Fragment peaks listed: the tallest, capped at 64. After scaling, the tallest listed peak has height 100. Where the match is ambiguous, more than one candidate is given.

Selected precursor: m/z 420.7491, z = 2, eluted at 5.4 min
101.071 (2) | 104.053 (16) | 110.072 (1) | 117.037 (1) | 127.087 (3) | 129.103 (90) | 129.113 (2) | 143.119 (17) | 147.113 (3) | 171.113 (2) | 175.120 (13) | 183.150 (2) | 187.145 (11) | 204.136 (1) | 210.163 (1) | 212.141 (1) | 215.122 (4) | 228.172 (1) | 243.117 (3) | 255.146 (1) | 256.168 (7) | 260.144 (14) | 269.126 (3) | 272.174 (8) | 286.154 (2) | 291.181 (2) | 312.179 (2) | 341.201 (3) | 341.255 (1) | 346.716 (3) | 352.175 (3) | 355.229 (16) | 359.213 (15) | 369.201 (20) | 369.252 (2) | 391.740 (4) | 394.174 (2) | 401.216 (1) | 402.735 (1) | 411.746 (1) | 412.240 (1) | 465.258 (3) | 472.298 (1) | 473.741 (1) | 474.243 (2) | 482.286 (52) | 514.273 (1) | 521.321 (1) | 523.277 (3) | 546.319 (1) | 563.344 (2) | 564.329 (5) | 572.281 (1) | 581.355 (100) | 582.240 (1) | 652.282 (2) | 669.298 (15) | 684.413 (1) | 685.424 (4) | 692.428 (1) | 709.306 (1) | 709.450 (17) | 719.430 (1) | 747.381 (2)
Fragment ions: 581.355 (y5) | 482.286 (y4) | 369.201 (y3) | 143.119 (internal LG-CO) | 709.450 (y6) | 355.229 (y6^2+) | 104.053 (immonium M) | 359.213 (b3) | 260.144 (b2) | 175.120 (y1) | 564.329 (y5-NH3) | 341.201 (b3-H2O) | 346.716 (y6-NH3^2+) | 243.117 (b2-NH3) | 465.258 (y4-NH3) | 352.175 (y3-NH3) | 312.179 (y2) | 171.113 (internal LG) | 129.113 (immonium R) | 291.181 (y5^2+) | 411.746 (prec-H2O^2+) | 110.072 (immonium H) | 412.240 (prec-NH3^2+) | 341.255 (internal KVL) | 472.298 (b4) | 692.428 (y6-NH3) | 228.172 (internal KV)
Sequence: MKVLGHR, 99%
Elemental formula: C36H65N13O8S
Calculated monoisotopic mass: 839.4800 Da
Order not shown by the fragments: none

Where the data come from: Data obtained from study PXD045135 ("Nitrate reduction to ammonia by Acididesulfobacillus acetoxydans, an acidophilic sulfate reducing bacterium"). Sample from Acididesulfobacillus acetoxydans. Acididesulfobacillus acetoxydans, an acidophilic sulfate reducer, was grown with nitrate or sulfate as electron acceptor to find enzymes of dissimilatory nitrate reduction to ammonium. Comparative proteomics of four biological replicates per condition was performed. Experimental condition: strain: DSM 29876; material: cells; medium: anoxic basal medium with glycerol and yeast extract; time: mid-exponential phase; treatment: nitrate as electron acceptor (20 mM nitrate). The protease used was trypsin. Fragmentation was carried out by HCD, with Orbitrap Exploris 480 as the instrument.